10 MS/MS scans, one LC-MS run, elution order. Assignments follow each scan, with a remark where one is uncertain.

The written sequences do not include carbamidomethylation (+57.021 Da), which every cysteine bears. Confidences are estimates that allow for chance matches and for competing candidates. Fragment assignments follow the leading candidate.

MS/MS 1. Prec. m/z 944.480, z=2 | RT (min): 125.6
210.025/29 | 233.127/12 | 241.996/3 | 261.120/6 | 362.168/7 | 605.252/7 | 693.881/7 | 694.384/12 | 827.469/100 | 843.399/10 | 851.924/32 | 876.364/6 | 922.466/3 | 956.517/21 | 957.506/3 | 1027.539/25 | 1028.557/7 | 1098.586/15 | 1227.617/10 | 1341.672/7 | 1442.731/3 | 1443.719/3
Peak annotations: 827.47: y8, 956.52: y9, 1027.54: y10, 1098.59: y11, 1227.62: y12, 1341.67: y13, 1442.73: y14, 851.92: y16 2+, 843.40: b8-NH3, 233.13: internal PY-CO, 261.12: internal PY, 362.17: internal PYT, 605.25: internal PYTNE
Call: AIPYTNEAAEPGSVAQIR picked at isotope +1
Confidence: very likely, 90%
Other contenders: none
Chemical formula: C82H131N23O28; Calculated monoisotopic mass: 1885.9534 Da; Bonds covered: 8 of 17; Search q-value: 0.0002

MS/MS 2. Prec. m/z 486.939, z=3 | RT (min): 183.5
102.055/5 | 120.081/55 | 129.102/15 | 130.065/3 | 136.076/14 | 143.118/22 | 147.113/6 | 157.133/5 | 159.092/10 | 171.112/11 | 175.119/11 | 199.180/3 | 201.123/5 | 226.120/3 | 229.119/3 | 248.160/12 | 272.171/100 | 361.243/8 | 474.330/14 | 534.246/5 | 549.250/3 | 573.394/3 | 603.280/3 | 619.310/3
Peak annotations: 147.11: y1, 248.16: y2, 361.24: y3, 474.33: y4, 573.39: y5, 171.11: b2, 129.10: y1-H2O, 143.12: a2, 102.06: imm E, 159.09: imm W
Call: GLVEQGDWVILTK picked at isotope +1
Confidence: near certain, 99%
Other contenders: none
Chemical formula: C67H108N16O20; Calculated monoisotopic mass: 1456.7926 Da; Bonds covered: 6 of 12; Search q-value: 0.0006

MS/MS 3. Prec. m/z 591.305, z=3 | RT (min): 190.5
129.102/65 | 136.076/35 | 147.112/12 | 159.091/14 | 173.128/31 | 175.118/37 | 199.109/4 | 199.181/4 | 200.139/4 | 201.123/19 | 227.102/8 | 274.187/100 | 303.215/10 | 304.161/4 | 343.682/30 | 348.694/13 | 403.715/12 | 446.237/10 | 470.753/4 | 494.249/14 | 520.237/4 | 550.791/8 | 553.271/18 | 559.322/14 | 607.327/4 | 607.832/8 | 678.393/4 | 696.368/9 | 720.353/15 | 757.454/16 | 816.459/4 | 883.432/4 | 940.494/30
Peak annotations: 175.12: y1, 274.19: y2, 446.24: y4, 559.32: y5, 696.37: y6, 348.69: y6 2+, 940.49: y8, 470.75: y8 2+
Call: LPDDEIFPFHIGDVR picked at isotope +2
Confidence: toss-up, 40%
Other contenders: LPEDEVFPFHIGDVR picked at isotope +2 (toss-up, 40%)
The fragments do not clearly separate these candidates.

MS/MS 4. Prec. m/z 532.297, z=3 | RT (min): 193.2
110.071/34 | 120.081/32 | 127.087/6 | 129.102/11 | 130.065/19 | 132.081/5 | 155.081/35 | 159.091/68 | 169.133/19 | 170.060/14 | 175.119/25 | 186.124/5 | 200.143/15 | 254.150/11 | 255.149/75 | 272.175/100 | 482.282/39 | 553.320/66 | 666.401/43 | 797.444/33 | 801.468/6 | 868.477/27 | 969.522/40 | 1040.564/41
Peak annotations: 175.12: y1, 482.28: y4, 666.40: y6, 797.44: y7, 868.48: y8, 969.52: y9, 553.32: b5, 1040.56: b10, 272.18: a2, 127.09: internal GP-CO, 155.08: internal GP, 254.15: internal GPV, 110.07: imm H, 159.09: imm W
Call: WLGPVATAMLAGHIR picked at isotope +2
Confidence: toss-up, 50%
Other contenders: WLGPVATAMLAGHLR picked at isotope +2 (toss-up, 50%)
Leucine and isoleucine cannot be told apart here.

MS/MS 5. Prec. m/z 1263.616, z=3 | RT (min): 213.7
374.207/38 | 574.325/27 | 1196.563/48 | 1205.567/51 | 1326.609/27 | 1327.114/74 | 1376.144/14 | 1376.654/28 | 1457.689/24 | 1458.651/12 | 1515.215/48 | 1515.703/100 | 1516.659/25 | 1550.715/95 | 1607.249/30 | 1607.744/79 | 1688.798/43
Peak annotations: 1205.57: y23 2+, 1326.61: y25 2+, 1376.14: y26 2+, 1457.69: y27 2+, 1515.22: y28 2+, 1550.72: y29 2+, 1607.25: y30 2+, 1688.80: y31 2+, 574.33: b5, 1196.56: y23-H2O 2+, 374.21: internal PIY, 1327.11: y25 2+ isotope, 1376.65: y26 2+ isotope, 1607.74: y30 2+ isotope
Call: LSPIYLADYVELGAGTGVVHSSPAYGEDDFVTCKR picked at isotope +2
Confidence: toss-up, 60%
Other contenders: none

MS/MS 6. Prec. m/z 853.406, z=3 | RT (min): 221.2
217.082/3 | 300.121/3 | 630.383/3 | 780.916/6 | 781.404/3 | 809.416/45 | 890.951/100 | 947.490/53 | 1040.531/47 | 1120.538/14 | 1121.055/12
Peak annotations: 780.92: y13 2+, 809.42: y14 2+, 890.95: y15 2+, 947.49: y16 2+, 1040.53: y17 2+, 1120.54: y18 2+, 217.08: b2, 300.12: b3-H2O
Call: DTTCWIYGGVTLNPMYWPARR picked at isotope +1
Confidence: very likely, 90%
Other contenders: none
Chemical formula: C116H169N31O31S2; Calculated monoisotopic mass: 2556.2042 Da; Bonds covered: 7 of 20; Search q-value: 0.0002

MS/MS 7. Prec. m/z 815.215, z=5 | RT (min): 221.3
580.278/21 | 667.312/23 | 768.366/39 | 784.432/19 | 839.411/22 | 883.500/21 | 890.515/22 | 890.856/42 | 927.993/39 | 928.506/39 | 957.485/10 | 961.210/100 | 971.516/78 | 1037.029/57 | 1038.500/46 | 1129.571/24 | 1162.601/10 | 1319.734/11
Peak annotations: 580.28: y6, 667.31: y7, 768.37: y8, 839.41: y9, 957.49: y27 3+
Call: TVVDGIAHIHASFNNTIVTITDRQGNALSWATSGGSGFR picked at isotope +1
Confidence: toss-up, 55%
Other contenders: none

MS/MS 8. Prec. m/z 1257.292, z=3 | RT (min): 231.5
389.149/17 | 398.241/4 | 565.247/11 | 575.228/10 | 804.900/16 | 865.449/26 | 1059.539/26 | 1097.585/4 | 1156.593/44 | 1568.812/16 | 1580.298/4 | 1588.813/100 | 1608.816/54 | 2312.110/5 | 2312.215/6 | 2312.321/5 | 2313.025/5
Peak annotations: 1097.59: y10, 1608.82: y14, 804.90: y14 2+, 2312.22: y20, 1156.59: y20 2+, 1588.81: y28 2+, 1580.30: y28-NH3 2+, 389.15: b4-H2O, 575.23: b5-H2O
Call: MSSTWPGPNTWLVPHQDLLPEWVTGQHDTVALR picked at isotope +1
Confidence: toss-up, 60%
Other contenders: none

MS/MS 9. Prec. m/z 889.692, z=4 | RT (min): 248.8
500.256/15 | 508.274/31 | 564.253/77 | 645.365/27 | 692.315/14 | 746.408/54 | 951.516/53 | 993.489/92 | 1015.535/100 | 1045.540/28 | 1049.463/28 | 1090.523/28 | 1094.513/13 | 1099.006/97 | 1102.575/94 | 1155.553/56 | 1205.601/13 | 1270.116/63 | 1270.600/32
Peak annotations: 564.25: y6, 692.32: y7, 1015.54: y10, 508.27: y10 2+, 1049.46: b19 2+, 1099.01: b20 2+, 1155.55: b21 2+, 500.26: y6-CH4SO
Call: NMFQAMEQTLAEHHASISAVIVEPLIQGAGGM(+15.99)R picked at isotope +3
Confidence: toss-up, 60%
Other contenders: none

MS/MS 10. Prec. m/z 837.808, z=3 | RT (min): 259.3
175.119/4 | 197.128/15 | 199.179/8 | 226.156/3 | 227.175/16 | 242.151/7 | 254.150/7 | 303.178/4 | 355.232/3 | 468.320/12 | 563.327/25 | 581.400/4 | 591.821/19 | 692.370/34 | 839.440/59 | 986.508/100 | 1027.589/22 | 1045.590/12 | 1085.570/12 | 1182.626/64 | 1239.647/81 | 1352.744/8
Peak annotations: 175.12: y1, 303.18: y2, 563.33: y4, 692.37: y5, 839.44: y6, 986.51: y7, 1085.57: y8, 1182.63: y9, 591.82: y9 2+, 1239.65: y10, 1352.74: y11, 227.18: b2, 468.32: b4, 581.40: b5, 1045.59: b9, 1027.59: b9-H2O, 199.18: a2, 197.13: internal PV, 242.15: internal LQ, 254.15: internal GPV, 355.23: internal LLQ
Call: LLLQIFSETLLGPVFFEFIQR picked at isotope +1
Confidence: near certain, 99%
Other contenders: none
Chemical formula: C123H188N26O30; Calculated monoisotopic mass: 2509.3985 Da; Bonds covered: 14 of 20; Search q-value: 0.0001

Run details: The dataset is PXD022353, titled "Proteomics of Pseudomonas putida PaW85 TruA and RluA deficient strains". Sample origin: Pseudomonas putida KT2440. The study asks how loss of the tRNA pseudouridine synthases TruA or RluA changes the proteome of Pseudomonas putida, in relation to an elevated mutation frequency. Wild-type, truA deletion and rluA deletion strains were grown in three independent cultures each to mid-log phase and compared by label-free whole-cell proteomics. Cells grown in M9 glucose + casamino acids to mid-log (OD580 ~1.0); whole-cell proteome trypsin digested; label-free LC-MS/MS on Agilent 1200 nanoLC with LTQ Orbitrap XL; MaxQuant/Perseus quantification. Experimental condition: strain: PaW85 (KT2440 isogenic); material: whole cells; genotype: rluA deletion; medium: M9 glucose + casamino acids; time: mid-log phase. The digesting enzyme was trypsin. The mass spectrometer used for acquisition was LTQ Orbitrap XL.